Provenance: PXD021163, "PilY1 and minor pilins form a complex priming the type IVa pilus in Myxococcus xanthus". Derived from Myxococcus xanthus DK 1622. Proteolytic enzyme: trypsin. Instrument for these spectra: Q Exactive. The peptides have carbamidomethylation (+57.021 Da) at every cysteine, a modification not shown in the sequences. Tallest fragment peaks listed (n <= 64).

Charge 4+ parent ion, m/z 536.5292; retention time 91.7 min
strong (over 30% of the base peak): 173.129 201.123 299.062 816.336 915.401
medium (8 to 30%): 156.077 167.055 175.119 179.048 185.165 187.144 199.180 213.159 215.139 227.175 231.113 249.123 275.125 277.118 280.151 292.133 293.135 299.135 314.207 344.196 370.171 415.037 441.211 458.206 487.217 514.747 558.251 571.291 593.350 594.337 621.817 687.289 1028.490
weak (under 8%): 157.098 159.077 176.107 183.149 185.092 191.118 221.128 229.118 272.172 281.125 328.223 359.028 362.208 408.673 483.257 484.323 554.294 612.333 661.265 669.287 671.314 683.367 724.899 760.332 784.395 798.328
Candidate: SILPSNAAFTLIVEEAGHHH
Match confidence: 99%
PTMs: none
Elemental formula: C96H147N27O29
Theoretical neutral mass: 2142.0858 Da
Error: +0.9 ppm
Bonds covered: 14 of 19
Source protein: Lipoprotein (MXAN_6837, Q1CXB9)
Position in protein: 208-227
Measured neutral mass: 2142.088 Da
Order not fixed by the main ion series: S1-I2, P4-N6, A8-F9, G17-H18
Fragment annotation: {"y1+": 156.077, "internal PS-CO": 157.098, "a2+": 173.129, "internal PS": 185.092, "internal IV-CO": 185.165, "internal TL-CO": 187.144, "internal IL-CO": 199.180, "b2+": 201.123, "internal IV": 213.159, "internal TL": 215.139, "internal FT-CO": 221.128, "internal IL": 227.175, "internal VE": 229.118, "internal FT-H2O": 231.113, "internal FT": 249.123, "y2-H2O+": 275.125, "internal PSN-H2O": 281.125, "y2+": 293.135, "internal PSN": 299.135, "b3+": 314.207, "internal TLI": 328.223, "internal FTL-H2O": 344.196, "internal FTL": 362.208, "internal PSNA": 370.171, "y7++": 408.673, "internal PSNAA": 441.211, "y8++": 458.206, "y4+": 487.217, "y9++": 514.747, "y5+": 558.251, "y10++": 571.291, "b6+": 612.333, "y11++": 621.817, "y6-H2O+": 669.287, "b7+": 683.367, "y6+": 687.289, "y7-H2O+": 798.328, "y7+": 816.336, "y8+": 915.401, "y9+": 1028.490}